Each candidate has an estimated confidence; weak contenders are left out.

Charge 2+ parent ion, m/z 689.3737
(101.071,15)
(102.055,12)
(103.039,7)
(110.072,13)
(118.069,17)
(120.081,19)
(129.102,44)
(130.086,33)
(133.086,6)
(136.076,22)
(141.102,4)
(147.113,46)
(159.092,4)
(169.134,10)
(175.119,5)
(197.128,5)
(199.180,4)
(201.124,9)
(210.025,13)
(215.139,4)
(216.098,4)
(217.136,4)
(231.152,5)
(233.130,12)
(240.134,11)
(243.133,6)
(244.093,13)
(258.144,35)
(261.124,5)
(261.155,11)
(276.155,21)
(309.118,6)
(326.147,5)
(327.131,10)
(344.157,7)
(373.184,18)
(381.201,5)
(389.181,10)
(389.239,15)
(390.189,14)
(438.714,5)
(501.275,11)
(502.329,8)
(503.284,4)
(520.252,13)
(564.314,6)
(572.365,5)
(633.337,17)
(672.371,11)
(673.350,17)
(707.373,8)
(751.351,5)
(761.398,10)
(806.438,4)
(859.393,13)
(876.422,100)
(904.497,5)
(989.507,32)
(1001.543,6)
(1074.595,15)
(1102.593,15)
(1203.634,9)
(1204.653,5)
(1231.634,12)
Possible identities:
1. RTDFLQDILEK - secure
Calculated mass: 1376.7300 Da
Intensity explained: 64%
Protein match: Rhoptry-associated protein 3 (PF3D7_0501500, Q8I485)
Species: Plasmodium falciparum
Order taken from the database: R1-D3
Annotation:
  101.071 immonium Q
  102.055 immonium E
  120.081 immonium F
  129.102 y(1)-H2O
  130.086 y(1)-NH3
  147.113 y(1)
  215.139 int(LE-CO)
  216.098 int(QD-CO)
  243.133 int(LE)
  244.093 int(QD)
  258.144 y(2)-H2O
  276.155 y(2)
  373.184 b(3)
  381.201 b(6) 2+
  389.239 y(3)
  438.714 b(7) 2+
  502.329 y(4)
  503.284 y(8) 2+
  520.252 b(4)
  633.337 b(5)
  761.398 b(6)
  859.393 b(7)-NH3
  876.422 b(7)
  989.507 b(8)
  1074.595 a(9)
  1102.593 b(9)
  1203.634 y(10)-H2O
  1231.634 b(10)

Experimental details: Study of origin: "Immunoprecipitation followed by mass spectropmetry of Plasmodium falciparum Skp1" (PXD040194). The sample under study is from Plasmodium falciparum 3D7. Proteolysis: trypsin. Spectra were recorded on Q Exactive HF using HCD fragmentation.